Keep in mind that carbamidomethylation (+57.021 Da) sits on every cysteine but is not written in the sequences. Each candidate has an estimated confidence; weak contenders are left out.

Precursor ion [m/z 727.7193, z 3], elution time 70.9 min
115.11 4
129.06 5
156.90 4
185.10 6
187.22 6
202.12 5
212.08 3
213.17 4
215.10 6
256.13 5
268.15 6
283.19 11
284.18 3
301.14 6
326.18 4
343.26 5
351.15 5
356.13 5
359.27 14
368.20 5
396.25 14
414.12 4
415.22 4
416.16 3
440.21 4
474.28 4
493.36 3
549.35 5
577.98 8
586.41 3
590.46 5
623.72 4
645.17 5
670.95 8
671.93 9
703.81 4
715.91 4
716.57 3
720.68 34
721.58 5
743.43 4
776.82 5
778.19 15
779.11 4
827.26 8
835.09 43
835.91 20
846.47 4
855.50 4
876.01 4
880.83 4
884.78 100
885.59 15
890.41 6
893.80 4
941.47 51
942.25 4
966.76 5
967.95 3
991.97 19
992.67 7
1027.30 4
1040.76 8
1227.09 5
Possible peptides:
* AGATLVNDVWGLQREPDIAR [high]
Theoretical neutral mass: 2180.1338 Da; Error: +1.0 ppm; Explained intensity: 57%; Cleavages seen: 11 of 19; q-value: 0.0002; Measured neutral mass: 2180.136 Da
Fragment annotation:
884.78	y15^2
941.47	y16^2
835.09	y14^2
720.68	y12^2
991.97	y17^2
778.19	y13^2
396.25	b5-H2O
359.27	y3
283.19	b4-H2O
670.95	y11^2
577.98	y10^2
301.14	b4
129.06	b2
474.28	y4
414.12	b5

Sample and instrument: The sample material stems from Methylorubrum extorquens PA1. Experimental condition: strain: PA1; material: bacterial cells. Enzymatic digestion was performed using trypsin. Fragmentation by HCD; spectra measured on Orbitrap Fusion. Fragment tolerance: 0.5 m/z.